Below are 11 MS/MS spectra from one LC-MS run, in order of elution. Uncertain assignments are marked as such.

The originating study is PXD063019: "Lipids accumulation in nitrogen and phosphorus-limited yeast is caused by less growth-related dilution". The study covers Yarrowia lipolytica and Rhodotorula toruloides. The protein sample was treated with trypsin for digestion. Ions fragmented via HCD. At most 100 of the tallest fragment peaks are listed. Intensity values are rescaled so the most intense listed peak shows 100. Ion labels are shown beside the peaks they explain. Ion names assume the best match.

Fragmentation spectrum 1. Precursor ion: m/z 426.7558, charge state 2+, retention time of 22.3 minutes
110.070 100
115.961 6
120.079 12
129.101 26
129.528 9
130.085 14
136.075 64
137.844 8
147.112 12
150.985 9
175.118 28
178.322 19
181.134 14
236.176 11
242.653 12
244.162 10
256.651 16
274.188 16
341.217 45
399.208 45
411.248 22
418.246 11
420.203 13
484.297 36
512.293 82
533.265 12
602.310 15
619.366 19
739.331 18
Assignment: no reliable match
Precursor neutral mass: 851.497 Da

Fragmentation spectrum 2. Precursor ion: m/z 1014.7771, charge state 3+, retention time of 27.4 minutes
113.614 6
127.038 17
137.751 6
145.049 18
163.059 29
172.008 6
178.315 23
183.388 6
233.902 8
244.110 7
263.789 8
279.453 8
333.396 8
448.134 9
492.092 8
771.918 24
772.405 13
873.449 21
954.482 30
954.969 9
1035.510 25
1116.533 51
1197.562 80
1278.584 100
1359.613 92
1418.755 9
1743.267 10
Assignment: no reliable match
Precursor neutral mass: 3041.309 Da

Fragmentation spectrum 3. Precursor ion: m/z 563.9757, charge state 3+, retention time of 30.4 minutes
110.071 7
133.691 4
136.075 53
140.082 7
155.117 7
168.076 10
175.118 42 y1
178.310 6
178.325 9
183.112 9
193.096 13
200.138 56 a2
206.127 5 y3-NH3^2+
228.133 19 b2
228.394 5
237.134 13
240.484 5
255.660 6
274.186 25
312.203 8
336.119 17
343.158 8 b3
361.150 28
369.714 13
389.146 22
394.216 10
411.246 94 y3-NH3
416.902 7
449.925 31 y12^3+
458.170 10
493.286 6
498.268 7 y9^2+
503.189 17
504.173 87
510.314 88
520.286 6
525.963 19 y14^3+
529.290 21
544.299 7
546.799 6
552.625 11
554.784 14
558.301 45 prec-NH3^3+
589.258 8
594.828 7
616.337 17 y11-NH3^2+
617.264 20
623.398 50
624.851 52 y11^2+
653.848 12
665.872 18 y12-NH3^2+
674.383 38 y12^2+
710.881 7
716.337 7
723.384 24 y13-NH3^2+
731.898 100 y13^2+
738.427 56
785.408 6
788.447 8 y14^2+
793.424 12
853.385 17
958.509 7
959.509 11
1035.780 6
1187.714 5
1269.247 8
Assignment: NLDVPRPQPASSRPR
Certainty: 90%
Modifications: none | Backbone bonds with an ion: 6 of 14 | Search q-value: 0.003 | Precursor neutral mass: 1688.905 Da

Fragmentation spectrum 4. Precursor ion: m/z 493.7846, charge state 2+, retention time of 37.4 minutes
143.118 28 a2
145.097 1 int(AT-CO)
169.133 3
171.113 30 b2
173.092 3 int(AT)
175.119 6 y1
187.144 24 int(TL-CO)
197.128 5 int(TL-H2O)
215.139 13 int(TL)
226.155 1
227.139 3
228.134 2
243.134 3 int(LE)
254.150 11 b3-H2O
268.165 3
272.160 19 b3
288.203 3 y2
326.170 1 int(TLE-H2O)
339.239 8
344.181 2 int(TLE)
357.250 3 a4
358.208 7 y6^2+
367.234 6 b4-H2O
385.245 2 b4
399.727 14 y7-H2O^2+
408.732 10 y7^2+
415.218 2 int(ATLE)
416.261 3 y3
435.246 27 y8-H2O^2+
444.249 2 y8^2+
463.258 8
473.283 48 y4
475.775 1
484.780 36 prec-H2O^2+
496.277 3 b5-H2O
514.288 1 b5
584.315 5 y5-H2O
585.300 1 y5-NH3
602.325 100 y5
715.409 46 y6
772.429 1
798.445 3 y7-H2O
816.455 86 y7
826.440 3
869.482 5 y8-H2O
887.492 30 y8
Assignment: VATLEGQLR
Certainty: 99%
Modifications: none | Backbone bonds with an ion: 8 of 8 | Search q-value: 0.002 | Precursor neutral mass: 985.555 Da

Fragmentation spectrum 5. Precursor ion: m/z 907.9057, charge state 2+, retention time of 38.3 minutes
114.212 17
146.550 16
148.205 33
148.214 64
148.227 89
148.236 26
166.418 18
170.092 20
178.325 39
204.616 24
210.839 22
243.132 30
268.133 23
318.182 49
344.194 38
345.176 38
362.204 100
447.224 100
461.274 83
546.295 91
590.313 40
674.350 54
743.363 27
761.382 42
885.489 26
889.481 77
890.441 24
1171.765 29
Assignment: no peptide assigned
Precursor neutral mass: 1813.797 Da

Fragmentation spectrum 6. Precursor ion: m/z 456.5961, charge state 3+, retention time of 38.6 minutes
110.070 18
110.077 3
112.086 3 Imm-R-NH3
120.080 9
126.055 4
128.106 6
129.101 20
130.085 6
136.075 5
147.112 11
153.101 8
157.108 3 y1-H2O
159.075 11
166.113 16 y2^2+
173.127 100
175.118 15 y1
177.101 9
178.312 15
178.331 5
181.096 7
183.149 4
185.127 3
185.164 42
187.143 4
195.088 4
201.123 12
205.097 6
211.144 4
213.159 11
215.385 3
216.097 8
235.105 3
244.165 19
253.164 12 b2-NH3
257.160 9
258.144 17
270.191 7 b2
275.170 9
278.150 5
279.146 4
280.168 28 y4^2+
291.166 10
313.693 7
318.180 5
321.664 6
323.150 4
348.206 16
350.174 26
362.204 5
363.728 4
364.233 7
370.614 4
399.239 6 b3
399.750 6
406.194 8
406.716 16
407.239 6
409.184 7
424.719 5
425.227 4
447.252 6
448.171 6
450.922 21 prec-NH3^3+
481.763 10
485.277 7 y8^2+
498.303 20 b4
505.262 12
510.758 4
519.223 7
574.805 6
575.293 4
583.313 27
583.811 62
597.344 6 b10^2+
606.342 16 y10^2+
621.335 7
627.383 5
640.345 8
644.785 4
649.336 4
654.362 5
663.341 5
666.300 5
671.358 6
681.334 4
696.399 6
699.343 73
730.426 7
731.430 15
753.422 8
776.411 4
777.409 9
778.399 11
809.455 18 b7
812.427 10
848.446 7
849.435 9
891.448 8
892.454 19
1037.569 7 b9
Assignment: RIEVPVDVERR
Certainty: 85%
Modifications: none | Backbone bonds with an ion: 7 of 10 | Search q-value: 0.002 | Precursor neutral mass: 1366.766 Da

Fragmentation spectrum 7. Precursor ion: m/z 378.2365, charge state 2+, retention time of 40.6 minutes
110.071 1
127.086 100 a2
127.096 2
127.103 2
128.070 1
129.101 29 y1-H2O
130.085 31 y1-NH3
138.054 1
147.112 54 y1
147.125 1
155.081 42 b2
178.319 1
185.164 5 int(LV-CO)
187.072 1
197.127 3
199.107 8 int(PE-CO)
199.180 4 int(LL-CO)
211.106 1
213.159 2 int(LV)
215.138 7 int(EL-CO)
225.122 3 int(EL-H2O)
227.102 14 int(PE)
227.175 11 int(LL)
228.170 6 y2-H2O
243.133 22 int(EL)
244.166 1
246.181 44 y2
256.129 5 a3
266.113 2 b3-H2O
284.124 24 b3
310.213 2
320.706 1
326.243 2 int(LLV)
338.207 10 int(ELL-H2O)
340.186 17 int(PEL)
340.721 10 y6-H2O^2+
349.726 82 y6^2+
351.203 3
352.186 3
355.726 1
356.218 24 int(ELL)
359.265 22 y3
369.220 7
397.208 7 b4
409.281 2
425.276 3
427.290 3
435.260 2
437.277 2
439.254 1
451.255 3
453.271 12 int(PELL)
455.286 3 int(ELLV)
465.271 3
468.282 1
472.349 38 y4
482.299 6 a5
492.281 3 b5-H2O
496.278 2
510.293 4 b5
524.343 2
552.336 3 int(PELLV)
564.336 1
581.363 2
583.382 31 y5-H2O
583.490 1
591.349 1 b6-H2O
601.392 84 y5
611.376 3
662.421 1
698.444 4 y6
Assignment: GPELLVK
Certainty: 95%
Modifications: none | Backbone bonds with an ion: 6 of 6 | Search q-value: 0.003 | Precursor neutral mass: 754.458 Da

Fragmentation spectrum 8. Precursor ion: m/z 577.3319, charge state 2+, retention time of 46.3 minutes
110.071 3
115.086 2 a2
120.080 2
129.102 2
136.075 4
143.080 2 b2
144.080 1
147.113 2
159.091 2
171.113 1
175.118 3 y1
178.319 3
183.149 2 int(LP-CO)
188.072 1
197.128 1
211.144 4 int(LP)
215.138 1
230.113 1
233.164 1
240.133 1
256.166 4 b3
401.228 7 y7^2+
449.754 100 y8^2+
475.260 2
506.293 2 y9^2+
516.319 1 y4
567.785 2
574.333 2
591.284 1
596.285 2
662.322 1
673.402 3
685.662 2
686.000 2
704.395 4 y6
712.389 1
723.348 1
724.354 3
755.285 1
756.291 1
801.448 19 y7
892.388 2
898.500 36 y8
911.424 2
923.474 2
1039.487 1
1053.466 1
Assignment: AALPPSTVIER
Certainty: 95%
Modifications: none | Backbone bonds with an ion: 6 of 10 | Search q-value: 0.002 | Precursor neutral mass: 1152.649 Da

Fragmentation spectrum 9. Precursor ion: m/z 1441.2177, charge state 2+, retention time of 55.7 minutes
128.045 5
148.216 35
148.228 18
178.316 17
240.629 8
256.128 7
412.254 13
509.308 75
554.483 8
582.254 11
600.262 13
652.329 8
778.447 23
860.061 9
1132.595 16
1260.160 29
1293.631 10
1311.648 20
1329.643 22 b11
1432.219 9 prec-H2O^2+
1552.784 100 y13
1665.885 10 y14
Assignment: ASLGRYQPC[Nethylmaleimide]DLPAFPPFGWFLAFR
Certainty: 60%
Precursor neutral mass: 2880.421 Da

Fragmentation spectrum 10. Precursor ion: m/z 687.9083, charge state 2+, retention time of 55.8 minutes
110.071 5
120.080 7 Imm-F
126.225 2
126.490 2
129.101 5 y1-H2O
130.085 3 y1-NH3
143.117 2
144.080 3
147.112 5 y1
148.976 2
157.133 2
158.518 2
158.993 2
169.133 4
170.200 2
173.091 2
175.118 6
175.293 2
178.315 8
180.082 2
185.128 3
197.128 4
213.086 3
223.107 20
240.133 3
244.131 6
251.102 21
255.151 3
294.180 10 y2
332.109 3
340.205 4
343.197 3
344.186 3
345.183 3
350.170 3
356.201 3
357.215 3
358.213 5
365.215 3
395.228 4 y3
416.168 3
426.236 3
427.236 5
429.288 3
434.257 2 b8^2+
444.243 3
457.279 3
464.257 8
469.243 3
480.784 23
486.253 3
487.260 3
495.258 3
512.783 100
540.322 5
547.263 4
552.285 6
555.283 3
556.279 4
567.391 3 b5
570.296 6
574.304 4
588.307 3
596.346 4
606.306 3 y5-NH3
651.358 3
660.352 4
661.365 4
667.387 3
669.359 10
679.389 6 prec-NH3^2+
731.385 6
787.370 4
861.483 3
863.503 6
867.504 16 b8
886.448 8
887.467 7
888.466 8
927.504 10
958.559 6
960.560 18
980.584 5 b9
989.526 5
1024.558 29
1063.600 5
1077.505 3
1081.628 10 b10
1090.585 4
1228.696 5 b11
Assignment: RVVVIANDITFK
Certainty: 60%
Precursor neutral mass: 1373.802 Da

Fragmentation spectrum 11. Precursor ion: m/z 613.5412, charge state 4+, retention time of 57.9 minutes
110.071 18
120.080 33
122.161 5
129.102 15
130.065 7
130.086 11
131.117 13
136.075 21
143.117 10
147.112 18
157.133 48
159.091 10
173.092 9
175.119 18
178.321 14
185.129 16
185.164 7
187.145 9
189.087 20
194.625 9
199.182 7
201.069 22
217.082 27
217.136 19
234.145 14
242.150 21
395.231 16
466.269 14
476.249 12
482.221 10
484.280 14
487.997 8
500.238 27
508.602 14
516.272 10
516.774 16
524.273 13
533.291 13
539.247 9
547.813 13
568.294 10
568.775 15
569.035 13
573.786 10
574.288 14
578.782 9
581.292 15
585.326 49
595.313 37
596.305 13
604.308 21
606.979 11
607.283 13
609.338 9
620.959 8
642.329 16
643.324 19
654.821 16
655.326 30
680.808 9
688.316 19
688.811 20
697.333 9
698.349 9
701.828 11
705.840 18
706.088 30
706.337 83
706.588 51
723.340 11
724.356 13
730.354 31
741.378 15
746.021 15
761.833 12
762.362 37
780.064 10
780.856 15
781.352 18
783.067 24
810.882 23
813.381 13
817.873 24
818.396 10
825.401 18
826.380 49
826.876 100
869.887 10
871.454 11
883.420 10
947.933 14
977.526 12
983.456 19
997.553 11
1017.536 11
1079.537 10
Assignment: unknown
Precursor neutral mass: 2450.136 Da